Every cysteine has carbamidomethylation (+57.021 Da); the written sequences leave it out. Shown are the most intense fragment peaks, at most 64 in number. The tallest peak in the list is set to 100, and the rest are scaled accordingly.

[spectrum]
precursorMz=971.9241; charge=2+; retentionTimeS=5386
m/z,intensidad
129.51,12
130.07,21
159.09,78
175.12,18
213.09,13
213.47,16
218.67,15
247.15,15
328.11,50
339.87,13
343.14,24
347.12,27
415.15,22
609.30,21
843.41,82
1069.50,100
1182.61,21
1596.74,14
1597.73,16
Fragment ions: 175.12 y1 +R, 609.30 y5, 843.41 y7 +PH, 1069.50 y9 +PE, 1182.61 y10 +L, 1596.74 y14, 347.12 b2 +WC, 213.09 int(PD), 328.11 int(PDD), 415.15 int(SPDD), 159.09 W immonium
Assignment: WCSPDDLPEPHFEASR - fairly high
Calculated monoisotopic mass: 1941.8316 Da; Error: +1.1 ppm; Matched intensity: 77%; Backbone bonds with an ion: 6 of 15; Source protein: MutT/NUDIX family protein (PMI0837, B4ETA4); Taxon: Proteus mirabilis; Precursor neutral mass: 1941.834 Da; Residues whose order the peaks leave open: W1-C2, S3-D6, P8-E9, P10-H11, F12-S15

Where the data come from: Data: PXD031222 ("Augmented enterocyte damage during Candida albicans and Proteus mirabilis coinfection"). Species listed for the study: Candida albicans and Proteus mirabilis HI4320. The sample: strain: HI4320; medium: KBM cell culture medium; treatment: none (unconditioned medium); time: 5 h. Proteins were subjected to digestion with trypsin. Data were collected on Q Exactive HF.